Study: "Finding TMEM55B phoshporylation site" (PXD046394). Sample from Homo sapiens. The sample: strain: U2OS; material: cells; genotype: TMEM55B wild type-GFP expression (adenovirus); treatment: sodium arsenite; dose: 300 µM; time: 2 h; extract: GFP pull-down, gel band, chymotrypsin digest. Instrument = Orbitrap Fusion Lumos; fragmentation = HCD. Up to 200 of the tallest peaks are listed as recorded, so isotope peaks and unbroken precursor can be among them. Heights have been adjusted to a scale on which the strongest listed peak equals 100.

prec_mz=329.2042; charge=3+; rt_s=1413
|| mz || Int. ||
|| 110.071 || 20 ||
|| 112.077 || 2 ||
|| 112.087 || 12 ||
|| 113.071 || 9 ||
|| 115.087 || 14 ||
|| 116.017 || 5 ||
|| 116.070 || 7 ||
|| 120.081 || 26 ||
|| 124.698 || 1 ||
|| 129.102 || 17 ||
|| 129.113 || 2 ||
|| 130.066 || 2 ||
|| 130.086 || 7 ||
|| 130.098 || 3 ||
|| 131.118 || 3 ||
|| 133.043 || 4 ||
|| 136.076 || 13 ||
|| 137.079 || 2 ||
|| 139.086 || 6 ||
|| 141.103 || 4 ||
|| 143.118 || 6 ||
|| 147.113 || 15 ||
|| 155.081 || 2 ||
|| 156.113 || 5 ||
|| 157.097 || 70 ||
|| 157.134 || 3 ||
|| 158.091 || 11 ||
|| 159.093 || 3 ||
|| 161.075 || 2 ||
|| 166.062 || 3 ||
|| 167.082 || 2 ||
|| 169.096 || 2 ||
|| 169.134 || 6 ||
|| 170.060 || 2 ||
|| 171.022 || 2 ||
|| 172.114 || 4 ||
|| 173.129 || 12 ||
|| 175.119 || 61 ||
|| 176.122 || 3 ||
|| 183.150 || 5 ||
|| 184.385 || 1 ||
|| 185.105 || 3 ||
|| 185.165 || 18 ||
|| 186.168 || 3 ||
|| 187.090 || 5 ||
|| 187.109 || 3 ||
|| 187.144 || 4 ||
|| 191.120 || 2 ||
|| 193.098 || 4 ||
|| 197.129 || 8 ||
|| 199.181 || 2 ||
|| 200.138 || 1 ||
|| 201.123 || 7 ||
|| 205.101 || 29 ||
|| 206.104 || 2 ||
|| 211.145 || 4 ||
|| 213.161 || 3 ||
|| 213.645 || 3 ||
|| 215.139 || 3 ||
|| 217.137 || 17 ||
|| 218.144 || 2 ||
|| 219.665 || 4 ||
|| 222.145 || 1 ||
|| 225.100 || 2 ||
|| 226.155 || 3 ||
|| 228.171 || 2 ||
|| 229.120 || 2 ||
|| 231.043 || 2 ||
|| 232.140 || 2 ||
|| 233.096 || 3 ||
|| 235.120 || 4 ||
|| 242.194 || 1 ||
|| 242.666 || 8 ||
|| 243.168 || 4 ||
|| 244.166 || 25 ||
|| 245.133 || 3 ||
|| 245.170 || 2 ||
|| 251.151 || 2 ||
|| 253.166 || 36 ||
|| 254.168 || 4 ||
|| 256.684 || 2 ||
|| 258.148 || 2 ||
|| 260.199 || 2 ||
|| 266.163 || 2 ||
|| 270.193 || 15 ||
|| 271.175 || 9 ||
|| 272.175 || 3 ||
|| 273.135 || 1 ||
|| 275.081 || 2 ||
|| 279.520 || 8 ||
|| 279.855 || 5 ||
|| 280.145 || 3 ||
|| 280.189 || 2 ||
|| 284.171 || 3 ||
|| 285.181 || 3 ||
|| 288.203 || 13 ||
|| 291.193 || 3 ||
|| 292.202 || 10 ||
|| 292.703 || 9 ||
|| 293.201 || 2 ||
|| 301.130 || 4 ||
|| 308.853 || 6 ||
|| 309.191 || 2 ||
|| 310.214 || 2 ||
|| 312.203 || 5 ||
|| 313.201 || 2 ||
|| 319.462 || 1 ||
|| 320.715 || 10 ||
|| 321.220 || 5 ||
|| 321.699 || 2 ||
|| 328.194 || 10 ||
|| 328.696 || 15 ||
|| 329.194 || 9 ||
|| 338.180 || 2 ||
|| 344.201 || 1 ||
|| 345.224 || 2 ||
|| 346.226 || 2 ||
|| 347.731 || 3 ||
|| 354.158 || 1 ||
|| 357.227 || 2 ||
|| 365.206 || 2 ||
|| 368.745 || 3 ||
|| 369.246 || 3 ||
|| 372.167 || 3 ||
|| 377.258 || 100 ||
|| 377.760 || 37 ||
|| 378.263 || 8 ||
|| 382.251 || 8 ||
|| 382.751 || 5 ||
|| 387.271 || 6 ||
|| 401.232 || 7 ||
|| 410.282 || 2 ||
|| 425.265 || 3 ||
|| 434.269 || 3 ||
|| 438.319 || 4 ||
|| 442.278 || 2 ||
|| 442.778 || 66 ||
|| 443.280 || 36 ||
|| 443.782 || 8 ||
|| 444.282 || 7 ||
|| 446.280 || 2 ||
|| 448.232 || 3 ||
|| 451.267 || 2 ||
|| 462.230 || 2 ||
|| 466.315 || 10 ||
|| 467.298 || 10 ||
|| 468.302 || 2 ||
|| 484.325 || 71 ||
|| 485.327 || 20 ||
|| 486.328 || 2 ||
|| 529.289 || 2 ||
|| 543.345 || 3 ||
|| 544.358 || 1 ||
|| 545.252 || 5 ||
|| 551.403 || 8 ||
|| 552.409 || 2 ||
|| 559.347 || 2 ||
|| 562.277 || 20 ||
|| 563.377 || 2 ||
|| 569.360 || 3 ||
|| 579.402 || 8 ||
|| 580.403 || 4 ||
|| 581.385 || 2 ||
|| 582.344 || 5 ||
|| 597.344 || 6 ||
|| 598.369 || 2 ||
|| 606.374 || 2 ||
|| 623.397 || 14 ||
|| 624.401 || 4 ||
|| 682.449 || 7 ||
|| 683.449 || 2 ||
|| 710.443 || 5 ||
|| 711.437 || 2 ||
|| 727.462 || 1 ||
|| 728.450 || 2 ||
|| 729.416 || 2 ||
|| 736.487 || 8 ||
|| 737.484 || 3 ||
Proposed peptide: TMLRPVLR
Conf.: 0.99
Modifications: none
Backbone bonds with an ion: 7 of 7
Neutral mass: 984.591 Da
Fragment matches:
| m/z | ion |
|---|---|
| 377.258 | y6^2 |
| 484.325 | y4 |
| 442.778 | y7^2 |
| 175.119 | y1 |
| 377.760 | y6^2+i |
| 443.280 | y7^2+i |
| 205.101 | a2 |
| 485.327 | y4+i |
| 185.165 | int(VL-CO) |
| 217.137 | int(ML-CO) |
| 270.193 | y2-H2O |
| 623.397 | y5-NH3 |
| 288.203 | y2 |
| 112.087 | imm. R-NH3 |
| 158.091 | y1-NH3 |
| 320.715 | y5^2 |
| 466.315 | y4-H2O |
| 467.298 | y4-NH3 |
| 271.175 | y2-NH3 |
| 736.487 | y6-NH3 |
| 242.666 | y4^2 |
| 378.263 | y6^2+2i |
| 197.129 | int(PV) |
| 443.782 | y7^2+2i |
| 444.282 | y7^2+3i |
| 401.232 | int(MLR) |
| 387.271 | y3 |
| 169.134 | int(PV-CO) |
| 312.203 | y5-NH3^2 |
| 321.220 | y5^2+i |
| 624.401 | y5-NH3+i |
| 243.168 | y4^2+i |
| 737.484 | y6-NH3+i |
| 368.745 | y6-NH3^2 |
| 369.246 | y6-NH3^2+i |
| 176.122 | y1+i |
| 245.133 | int(ML) |
| 233.096 | b2 |
| 186.168 | int(VL-CO)+i |
| 159.093 | y1-NH3+i |
| 213.161 | int(VL) |
| 434.269 | y7-NH3^2 |
| 310.214 | int(PVL) |
| 468.302 | y4-NH3+i |
| 206.104 | a2+i |
| 486.328 | y4+2i |
| 129.113 | imm. R |